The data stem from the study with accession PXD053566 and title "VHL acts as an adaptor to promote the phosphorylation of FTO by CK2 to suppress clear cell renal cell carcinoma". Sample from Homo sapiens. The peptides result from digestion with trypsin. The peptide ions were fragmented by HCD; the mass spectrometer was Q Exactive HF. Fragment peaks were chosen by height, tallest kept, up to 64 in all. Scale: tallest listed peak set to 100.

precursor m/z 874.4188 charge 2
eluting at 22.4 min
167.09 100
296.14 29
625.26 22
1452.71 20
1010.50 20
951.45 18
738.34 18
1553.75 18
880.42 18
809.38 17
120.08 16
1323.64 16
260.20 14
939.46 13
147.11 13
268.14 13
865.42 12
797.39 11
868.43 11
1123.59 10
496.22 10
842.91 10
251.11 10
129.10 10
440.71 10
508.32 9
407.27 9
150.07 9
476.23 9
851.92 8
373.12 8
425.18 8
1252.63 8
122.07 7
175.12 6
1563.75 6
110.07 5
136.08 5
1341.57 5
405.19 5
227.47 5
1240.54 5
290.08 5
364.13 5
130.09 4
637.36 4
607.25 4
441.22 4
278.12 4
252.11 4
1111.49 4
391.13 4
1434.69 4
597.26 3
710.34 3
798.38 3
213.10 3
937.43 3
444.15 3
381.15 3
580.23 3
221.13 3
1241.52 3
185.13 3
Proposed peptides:
1. H[+57.0215]TEAEIAAAC[+57.0215]ETFLK, 0.85
Elemental formula: C75H118N20O26S
Monoisotopic mass: 1746.8247 Da
Error: -0.9 ppm
Intensity explained: 81%
Bonds covered: 14 of 14
From protein: Alpha-ketoglutarate-dependent dioxygenase FTO (FTO, Q9C0B1)
Protein's organism: Homo sapiens
Measured neutral mass: 1746.823 Da
Fragment ions:
imm H: 110.07
imm F: 120.08
y1-H2O: 129.10
y1-NH3: 130.09
y1: 147.11
a1: 167.09
int IA: 185.13
y2: 260.20
a2: 268.14
b2-H2O: 278.12
int C[+57.0215]E: 290.08
b2: 296.14
int C[+57.0215]ET-H2O: 373.12
int C[+57.0215]ET: 391.13
b7++: 405.19
y3: 407.27
b3: 425.18
b8++: 440.71
b9++: 476.23
b4: 496.22
y4: 508.32
a5: 597.26
b5-H2O: 607.25
b5: 625.26
y5: 637.36
b6: 738.34
y6: 797.39
b7: 809.38
p-H2O++: 865.42
y7: 868.43
b8: 880.42
y8: 939.46
b9: 951.45
y9: 1010.50
b10: 1111.49
y10: 1123.59
b11: 1240.54
y11: 1252.63
b12: 1341.57
y13-H2O: 1434.69
y13: 1452.71
y14: 1553.75